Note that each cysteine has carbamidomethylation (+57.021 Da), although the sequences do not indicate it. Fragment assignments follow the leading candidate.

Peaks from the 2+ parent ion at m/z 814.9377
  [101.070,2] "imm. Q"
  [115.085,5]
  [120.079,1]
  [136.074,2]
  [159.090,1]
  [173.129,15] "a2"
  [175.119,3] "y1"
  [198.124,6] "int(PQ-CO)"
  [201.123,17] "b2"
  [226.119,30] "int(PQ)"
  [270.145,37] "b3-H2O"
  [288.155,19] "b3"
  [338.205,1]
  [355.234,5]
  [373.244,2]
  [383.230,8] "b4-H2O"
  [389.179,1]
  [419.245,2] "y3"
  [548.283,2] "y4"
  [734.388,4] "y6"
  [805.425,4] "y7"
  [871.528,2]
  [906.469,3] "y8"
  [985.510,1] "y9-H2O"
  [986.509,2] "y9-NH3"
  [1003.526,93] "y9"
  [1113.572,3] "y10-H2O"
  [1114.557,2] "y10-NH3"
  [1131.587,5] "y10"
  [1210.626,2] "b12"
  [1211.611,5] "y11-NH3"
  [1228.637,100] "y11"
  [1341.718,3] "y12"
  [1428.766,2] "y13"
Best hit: SLSLPQPTASVEMLR [near certain]
PTMs: none; Calculated mass: 1627.8603 Da; Precursor mass error: +0.3 ppm; Share of listed intensity explained: 95%; Source protein: U-box domain-containing protein (Tb03.25B21.20, Q57XK6); Protein positions: 298-312; Protein's organism: Trypanosoma brucei; Neutral mass: 1627.861 Da

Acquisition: Source species: Trypanosoma brucei. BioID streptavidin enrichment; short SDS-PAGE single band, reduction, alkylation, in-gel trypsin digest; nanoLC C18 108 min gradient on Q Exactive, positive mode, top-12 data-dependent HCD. The sample: material: cells; time: bloodstream form. Digestion of the proteins employed trypsin. MS used: Q Exactive. Fragment peaks have been charge-reduced to 1+ wherever their charge could be determined.